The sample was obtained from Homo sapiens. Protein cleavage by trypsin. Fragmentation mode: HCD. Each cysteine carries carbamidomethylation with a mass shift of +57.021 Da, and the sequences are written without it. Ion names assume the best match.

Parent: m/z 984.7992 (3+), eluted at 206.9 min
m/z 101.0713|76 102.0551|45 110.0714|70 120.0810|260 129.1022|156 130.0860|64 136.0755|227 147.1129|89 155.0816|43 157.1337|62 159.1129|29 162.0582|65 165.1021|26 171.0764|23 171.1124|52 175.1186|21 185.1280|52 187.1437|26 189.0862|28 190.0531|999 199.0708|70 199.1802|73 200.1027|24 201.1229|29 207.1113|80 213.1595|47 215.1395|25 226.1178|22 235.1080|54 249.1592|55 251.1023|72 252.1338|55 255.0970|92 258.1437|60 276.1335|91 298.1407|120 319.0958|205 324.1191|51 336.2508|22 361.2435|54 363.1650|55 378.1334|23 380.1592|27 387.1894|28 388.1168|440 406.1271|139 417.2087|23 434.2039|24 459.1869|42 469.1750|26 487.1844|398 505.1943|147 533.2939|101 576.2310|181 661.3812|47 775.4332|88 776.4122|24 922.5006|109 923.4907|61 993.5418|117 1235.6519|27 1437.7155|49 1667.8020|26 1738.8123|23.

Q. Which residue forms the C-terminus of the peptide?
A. K, lysine.

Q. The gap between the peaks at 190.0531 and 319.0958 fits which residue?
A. A gap of 129.0427 fits glutamate (E), residue mass 129.0426.

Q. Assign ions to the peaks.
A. y1 at 147.1129; y3 at 361.2435; y5 at 533.2939; y6 at 661.3812; y7 at 775.4332; y8 at 922.5006; y9 at 993.5418; y11 at 1235.6519; y13 at 1437.7155; y15 at 1667.8020; b1 at 190.0531; b2 at 319.0958; b3 at 406.1271; b4 at 505.1943; b5 at 576.2310; y1-H2O at 129.1022; y1-NH3 at 130.0860; y5-H2O++ at 258.1437; b2-CH4SO at 255.0970; b3-H2O at 388.1168; b4-H2O at 487.1844; a1 at 162.0582; a3 at 378.1334; internal-AL-CO at 157.1337; internal-VA at 171.1124; internal-AL at 185.1280; internal-TL-CO at 187.1437; internal-QA at 200.1027; internal-SF-CO at 207.1113; internal-TL at 215.1395; internal-SF at 235.1080; internal-YS at 251.1023; internal-FQ at 276.1335; internal-SFQ at 363.1650; internal-ESVA at 387.1894; internal-SFQA at 434.2039; Imm-Q at 101.0713; Imm-E at 102.0551; Imm-F at 120.0810; Imm-Y at 136.0755

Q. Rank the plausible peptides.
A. [Acetyl]-M[Oxidation]ESVALYSFQATESDELAFNKGDTLK
Confidence: 99%
Alternative assignments: none found

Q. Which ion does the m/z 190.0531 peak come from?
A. m/z 190.0531 corresponds to b1, i.e. the first residue (M), charge 1+.

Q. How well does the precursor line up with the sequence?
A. Expected m/z 984.7988; deviation +0.4 ppm.

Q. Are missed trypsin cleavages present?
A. The chain stayed uncut after K21, which makes 1.